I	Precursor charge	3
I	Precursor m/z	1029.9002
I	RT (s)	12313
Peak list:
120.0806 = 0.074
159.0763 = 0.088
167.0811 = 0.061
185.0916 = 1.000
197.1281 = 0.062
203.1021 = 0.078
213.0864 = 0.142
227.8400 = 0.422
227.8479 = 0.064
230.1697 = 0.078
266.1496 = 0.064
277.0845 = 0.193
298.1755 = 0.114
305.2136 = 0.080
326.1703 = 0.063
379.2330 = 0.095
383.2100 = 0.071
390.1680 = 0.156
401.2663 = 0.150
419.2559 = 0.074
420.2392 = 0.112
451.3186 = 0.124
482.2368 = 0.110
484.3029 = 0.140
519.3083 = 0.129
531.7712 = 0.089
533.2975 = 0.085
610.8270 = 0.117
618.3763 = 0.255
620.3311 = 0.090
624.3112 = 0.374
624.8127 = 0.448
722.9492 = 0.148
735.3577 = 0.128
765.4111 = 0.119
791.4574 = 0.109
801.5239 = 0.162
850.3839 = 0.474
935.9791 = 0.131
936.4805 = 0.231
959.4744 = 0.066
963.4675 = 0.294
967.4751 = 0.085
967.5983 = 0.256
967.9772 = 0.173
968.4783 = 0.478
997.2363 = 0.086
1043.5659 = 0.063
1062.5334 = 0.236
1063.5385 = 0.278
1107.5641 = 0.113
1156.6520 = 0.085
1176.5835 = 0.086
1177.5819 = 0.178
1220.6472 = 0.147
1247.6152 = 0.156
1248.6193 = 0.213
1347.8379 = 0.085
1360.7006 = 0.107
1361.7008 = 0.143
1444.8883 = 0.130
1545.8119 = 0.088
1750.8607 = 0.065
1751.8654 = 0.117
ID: (tmtpro)-DVVM(ox)LDNLPDLPPALVPS(ph)PPK(tmtpro)R
Confidence in the match: probable, 90%
Chemical formula: C124[13C]14H230N29[15N]4O41PS | Calculated mass: 3086.6736 Da | Precursor error: +1.7 ppm | Matched intensity: 25% | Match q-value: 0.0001 | From protein: RNA polymerase II-associated protein 1 (RPAP1, Q9BWH6) | Position in protein: 55-76 | Taxon: Homo sapiens | Order not fixed by the main ion series: L5-N7, P9-L11, P12-S18, P19-R22
Peak assignments:
| m/z | ion |
|---|---|
| 266.1496 | int(PPA) |
| 305.2136 | intact tag |
| 326.1703 | int(LPD) |
| 379.2330 | int(LPPA) |
| 401.2663 | y4²⁺ |
| 420.2392 | b1 |
| 484.3029 | y6-H3PO4²⁺ |
| 519.3083 | b2 |
| 618.3763 | b3 |
| 722.9492 | y11-H3PO4²⁺ |
| 765.4111 | b4 |
| 801.5239 | y4 |
| 967.5983 | y6-H3PO4 |
| 997.2363 | parent-H3PO4³⁺ |
| 1043.5659 | b7-CH4SO |
| 1107.5641 | b7 |
| 1156.6520 | b8-CH4SO |
| 1220.6472 | b8 |
| 1347.8379 | y10-H3PO4 |
| 1444.8883 | y11-H3PO4 |
| 1545.8119 | b11 |

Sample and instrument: Sample: Homo sapiens. Sample details: method: TMTpro 18-plex, Orbitrap HCD MS2. Digest: trypsin. Fragmentation = HCD.